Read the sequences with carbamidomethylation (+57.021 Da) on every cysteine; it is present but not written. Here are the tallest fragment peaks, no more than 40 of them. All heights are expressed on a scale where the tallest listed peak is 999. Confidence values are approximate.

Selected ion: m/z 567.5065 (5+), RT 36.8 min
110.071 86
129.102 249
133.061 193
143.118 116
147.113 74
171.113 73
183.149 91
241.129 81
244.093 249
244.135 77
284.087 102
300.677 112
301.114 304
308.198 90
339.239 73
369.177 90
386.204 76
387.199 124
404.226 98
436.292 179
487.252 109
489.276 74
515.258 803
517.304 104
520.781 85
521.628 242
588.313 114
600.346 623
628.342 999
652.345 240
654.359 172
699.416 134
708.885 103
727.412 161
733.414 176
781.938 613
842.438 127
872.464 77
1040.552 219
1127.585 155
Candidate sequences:
1) TREQLVDQGIMPPLKSPAAFHEQIK, 99%
PTMs: none
Formula: C126H205N35O37S
Calculated mass: 2832.4956 Da
Precursor mass error: +0.2 ppm
Backbone bonds with an ion: 13 of 24
Measured neutral mass: 2832.496 Da
Order not shown by the fragments: T1-E3, Q8-M11, P13-K15, P17-A18, A19-F20, E22-I24
Marked peaks: imm H 110.071; y1-H2O 129.102; internal GI-CO 143.118; y1 147.113; internal GI 171.113; b2-NH3 241.129; internal DQ 244.093; internal DQG 301.114; internal PPL 308.198; internal PLK 339.239; b3 387.199; internal PPLK 436.292; y13+++ 489.276; b4 515.258; y4 517.304; y9++ 520.781; y14+++ 521.628; a5 600.346; b5 628.342; y5 654.359; a6 699.416; b6 727.412; y13++ 733.414; y14++ 781.938; b7 842.438; y7 872.464; y9 1040.552; y10 1127.585

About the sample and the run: Conditions of this sample: run type: standard. Fragment ions were generated by HCD. These are synthetic peptides, not a digest.